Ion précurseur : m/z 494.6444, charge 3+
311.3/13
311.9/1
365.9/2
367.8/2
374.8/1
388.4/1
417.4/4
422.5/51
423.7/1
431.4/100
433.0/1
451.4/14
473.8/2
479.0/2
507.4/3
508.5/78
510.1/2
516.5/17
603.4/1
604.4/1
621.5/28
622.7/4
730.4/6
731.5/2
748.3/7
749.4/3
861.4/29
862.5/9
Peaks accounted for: none
Assignment: unassigned
Observed mass: 1480.911 Da

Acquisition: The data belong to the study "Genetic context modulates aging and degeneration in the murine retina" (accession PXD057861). The sample was prepared from Mus musculus. Recorded for this sample: material: retina; mixed conditions: nine mouse strains at 4, 12 and 18 months, both sexes, plus pooled carrier channel. Digested with trypsin. Measured on Orbitrap Eclipse (CID). Fragment masses are of low resolution, good to about 0.5 m/z.